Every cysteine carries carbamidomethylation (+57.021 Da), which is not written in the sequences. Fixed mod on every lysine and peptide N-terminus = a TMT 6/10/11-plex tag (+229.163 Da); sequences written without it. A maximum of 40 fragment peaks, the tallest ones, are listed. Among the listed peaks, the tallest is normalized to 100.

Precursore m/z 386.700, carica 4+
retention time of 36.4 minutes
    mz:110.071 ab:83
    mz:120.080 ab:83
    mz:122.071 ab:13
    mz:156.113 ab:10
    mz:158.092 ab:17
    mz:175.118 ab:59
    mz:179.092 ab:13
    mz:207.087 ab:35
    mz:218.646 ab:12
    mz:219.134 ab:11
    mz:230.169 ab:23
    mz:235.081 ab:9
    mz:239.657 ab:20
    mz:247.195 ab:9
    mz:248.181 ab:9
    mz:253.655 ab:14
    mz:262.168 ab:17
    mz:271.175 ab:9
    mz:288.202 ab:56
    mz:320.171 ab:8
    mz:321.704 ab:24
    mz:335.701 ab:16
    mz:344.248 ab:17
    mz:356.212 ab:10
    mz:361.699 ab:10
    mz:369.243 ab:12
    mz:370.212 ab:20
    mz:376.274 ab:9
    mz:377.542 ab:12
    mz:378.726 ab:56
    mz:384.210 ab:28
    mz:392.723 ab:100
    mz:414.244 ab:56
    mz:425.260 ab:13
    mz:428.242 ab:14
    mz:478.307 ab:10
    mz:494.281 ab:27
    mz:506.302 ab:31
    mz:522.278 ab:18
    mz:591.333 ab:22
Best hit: RHFNAPS(ph)HIR (prob. 99%)
Formula: C62[13C]4H104N22[15N]O18P | Bond coverage: 7 of 9 | Species: Homo sapiens | Neutral mass: 1542.771 Da | Order not shown by the fragments: R1-H2, P6-S7
Interpreted peaks: [(175.118, "y_1"), (288.202, "y_2"), (425.260, "y_3"), (262.168, "b_2++"), (335.701, "b_3++"), (392.723, "b_4++"), (428.242, "b_5++"), (158.092, "y_1-NH3"), (271.175, "y_2-NH3"), (494.281, "y_4-H3PO4"), (591.333, "y_5-H3PO4"), (506.302, "b_2-NH3"), (253.655, "b_2-NH3++"), (384.210, "b_4-NH3++"), (110.071, "H immonium"), (120.080, "F immonium"), (230.169, "tag ion")]

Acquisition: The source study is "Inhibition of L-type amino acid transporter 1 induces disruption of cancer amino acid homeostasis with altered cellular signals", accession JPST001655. Sample: Homo sapiens. Phosphoproteomics of three human biliary tract cancer cell lines treated briefly with the LAT1 inhibitor JPH203 versus untreated controls. Cells were treated for 15 or 30 minutes to find immediate phosphorylation signaling changes. Recorded for this sample: material: biliary tract cancer cells; strain: KKU-213; time: 30 min; extract: Fe(III)-IMAC phosphopeptide enrichment. Proteins were digested with trypsin. MS used: Q Exactive.